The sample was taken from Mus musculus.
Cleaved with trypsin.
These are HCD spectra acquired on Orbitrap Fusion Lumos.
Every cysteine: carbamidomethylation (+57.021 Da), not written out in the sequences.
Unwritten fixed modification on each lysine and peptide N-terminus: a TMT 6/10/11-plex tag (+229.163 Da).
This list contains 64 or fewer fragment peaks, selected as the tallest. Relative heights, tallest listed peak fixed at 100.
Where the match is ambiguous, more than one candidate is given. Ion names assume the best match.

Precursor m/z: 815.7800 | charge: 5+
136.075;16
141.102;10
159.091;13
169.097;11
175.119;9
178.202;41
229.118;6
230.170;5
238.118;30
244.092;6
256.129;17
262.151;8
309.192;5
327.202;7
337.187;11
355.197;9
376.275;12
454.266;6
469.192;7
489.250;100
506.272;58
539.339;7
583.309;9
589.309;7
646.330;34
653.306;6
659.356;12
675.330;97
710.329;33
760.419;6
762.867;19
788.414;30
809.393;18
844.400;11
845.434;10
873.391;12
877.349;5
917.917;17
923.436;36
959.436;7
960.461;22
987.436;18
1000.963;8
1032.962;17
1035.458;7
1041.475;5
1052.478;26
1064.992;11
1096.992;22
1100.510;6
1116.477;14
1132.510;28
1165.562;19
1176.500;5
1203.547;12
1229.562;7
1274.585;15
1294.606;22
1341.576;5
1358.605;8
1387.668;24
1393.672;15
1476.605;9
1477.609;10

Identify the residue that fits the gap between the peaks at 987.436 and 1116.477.
The separation is 129.041, consistent with glutamate (E) at residue mass 129.043.

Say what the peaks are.
175.12 y1
262.15 y2
506.27 y4
653.31 y5
710.33 y6
873.39 y7
987.44 y8
1116.48 y9
1229.56 y10
1358.61 y11
489.25 b3
675.33 b4
788.41 b5
845.43 b6
960.46 b7
1203.55 b9
1274.59 b10
1387.67 b11
762.87 b12++
844.40 b13++
917.92 b14++
1032.96 b16++
1096.99 b17++
1132.51 b18++
589.31 y5-CH4SO
646.33 y6-CH4SO
809.39 y7-CH4SO
923.44 y8-CH4SO
1052.48 y9-CH4SO
1165.56 y10-CH4SO
1294.61 y11-CH4SO
1341.58 y11-NH3
1393.67 y12-CH4SO
959.44 b15-H2O++
760.42 a5
141.10 int. AP-CO
169.10 int. AP
229.12 int. VE
238.12 int. PAS-H2O
244.09 int. DQ
256.13 int. PAS
355.20 int. PASV
454.27 int. PASVV
583.31 int. PASVVE
136.08 imm Y
159.09 imm W
230.17 cleaved tag

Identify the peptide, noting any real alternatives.
- GSDWLGDQDAIHYM(+15.99)TEQAPASVVELENYGM(+15.99)PFSR	0.99

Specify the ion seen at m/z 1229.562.
The peak at m/z 1229.562 belongs to y10, i.e. the last 10 residues (LENYGMPFSR), charge 1+.

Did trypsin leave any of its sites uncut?
There are none.

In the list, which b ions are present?
b3, b4, b5, b6, b7, b9, b10, b11, b12, b13, b14, b16, b17 and b18.

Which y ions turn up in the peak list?
y1, y2, y4, y5, y6, y7, y8, y9, y10 and y11.